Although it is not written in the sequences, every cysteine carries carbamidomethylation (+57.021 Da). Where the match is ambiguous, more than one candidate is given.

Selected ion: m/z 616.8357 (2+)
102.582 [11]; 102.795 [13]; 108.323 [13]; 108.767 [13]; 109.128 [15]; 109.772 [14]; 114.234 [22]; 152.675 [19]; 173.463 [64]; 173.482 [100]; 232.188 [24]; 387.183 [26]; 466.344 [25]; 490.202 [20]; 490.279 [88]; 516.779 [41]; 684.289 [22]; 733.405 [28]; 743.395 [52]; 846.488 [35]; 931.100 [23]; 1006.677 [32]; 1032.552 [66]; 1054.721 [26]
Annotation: 490.279 -> y4, 733.405 -> y6 +KD, 846.488 -> y7 +L, 1032.552 -> y9 +DA, 516.779 -> y9^2, 743.395 -> b7
Candidate: SIDALKDPAFR
Certainty: good, 90%
Alternatives: -
PTMs: none | Calculated mass: 1231.6561 Da | Share of listed intensity explained: 39% | Bond coverage: 4 of 10 | Organism: Schizosaccharomyces japonicus | Neutral mass: 1231.657 Da | Order taken from the database: S1-I2, D3-A4, K6-D7, P8-R11

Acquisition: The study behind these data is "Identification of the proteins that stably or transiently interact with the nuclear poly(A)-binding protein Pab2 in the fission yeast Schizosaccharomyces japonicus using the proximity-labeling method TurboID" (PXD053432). Sample organism: Schizosaccharomyces japonicus. Cells lysed in RIPA buffer; biotinylated proteins captured on streptavidin beads, trypsin-digested, desalted on SOLAµ plates; label-free nanoLC-MS/MS (Easy-nLC 1200, 60-min C18 gradient) on Orbitrap Fusion; MaxQuant search. Conditions of this sample: material: vegetative cells; genotype: parental strain (untagged); treatment: no bait (parental control); extract: streptavidin enrichment of biotinylated proteins. The enzyme used for digestion was trypsin. MS instrument: Orbitrap Fusion | fragmentation: HCD.